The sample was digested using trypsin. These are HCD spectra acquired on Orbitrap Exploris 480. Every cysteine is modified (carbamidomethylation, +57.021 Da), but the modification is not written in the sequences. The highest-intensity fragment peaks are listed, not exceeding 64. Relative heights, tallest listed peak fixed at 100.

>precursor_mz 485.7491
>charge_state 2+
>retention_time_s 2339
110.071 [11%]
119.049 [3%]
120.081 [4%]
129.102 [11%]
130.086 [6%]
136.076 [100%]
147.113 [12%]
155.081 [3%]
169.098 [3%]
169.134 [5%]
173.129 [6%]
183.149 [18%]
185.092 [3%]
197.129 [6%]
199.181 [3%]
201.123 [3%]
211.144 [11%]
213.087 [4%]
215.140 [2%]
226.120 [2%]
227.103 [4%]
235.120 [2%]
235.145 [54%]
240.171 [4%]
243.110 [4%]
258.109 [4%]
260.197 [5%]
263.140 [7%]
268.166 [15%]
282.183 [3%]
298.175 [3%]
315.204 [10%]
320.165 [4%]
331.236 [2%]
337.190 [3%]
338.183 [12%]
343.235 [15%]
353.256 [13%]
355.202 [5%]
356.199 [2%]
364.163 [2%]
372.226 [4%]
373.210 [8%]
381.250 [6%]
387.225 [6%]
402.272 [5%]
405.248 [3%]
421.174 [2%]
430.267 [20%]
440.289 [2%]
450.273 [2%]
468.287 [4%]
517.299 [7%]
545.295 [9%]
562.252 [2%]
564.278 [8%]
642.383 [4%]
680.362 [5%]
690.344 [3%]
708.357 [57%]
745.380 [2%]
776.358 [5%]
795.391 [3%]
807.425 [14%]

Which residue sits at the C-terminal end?
Lysine, symbol K.

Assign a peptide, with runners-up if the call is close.
YVYDSPVK
Certainty: 99%

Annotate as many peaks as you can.
129.10 [y1-H2O], 130.09 [y1-NH3], 136.08 [Y immonium], 147.11 [y1], 169.13 [internal PV-CO], 185.09 [internal SP], 197.13 [internal PV], 235.15 [a2], 263.14 [b2], 343.24 [y3], 430.27 [y4], 545.30 [y5], 690.34 [y6-H2O], 708.36 [y6], 807.43 [y7]
Another precursor seems to contribute: TVHPEPDYDAALK (3+, m/z 485.91): 201.12 [b2], 260.20 [y2], 331.24 [y3], 338.18 [b3], 402.27 [y4], 517.30 [y5], 564.28 [b5], 680.36 [y6], 776.36 [b7], 795.39 [y7]